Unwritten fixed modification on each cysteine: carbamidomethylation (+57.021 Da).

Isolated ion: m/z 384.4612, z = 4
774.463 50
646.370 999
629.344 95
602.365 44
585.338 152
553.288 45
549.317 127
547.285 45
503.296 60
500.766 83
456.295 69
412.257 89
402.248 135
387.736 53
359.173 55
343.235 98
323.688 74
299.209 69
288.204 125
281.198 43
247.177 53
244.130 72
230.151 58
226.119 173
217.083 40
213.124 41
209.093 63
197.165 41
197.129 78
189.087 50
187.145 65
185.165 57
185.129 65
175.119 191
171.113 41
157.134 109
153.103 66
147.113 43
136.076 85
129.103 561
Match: KTISSEDKPFNLR (secure, 99%)
Mass error: +0.4 ppm | Share of listed intensity explained: 56% | Bonds covered: 9 of 12 | Neutral mass: 1533.816 Da | Residues whose order the peaks leave open: K1-T2, S5-D7
Peak annotations: 175.119 -> y1; 288.204 -> y2; 402.248 -> y3; 549.317 -> y4; 646.370 -> y5; 323.688 -> y5++; 774.463 -> y6; 387.736 -> y6++; 553.288 -> y9++; 230.151 -> b2; 343.235 -> b3; 629.344 -> y5-NH3; 500.766 -> y8-H2O++; 213.124 -> b2-NH3; 412.257 -> b4-H2O; 189.087 -> int SE-CO; 217.083 -> int SE; 244.130 -> int DK; 359.173 -> int PFN

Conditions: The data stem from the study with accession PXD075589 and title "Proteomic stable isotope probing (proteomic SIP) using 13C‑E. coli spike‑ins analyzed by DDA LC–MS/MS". Conditions of this sample: organism: mouse gut microbiome with Escherichia coli spike-in; material: feces peptides spiked with E. coli peptides; treatment: 13C-labeled E. coli peptide spike-in; dose: 2 atom% 13C. Proteolysis: trypsin. Acquisition: HCD on Orbitrap Fusion.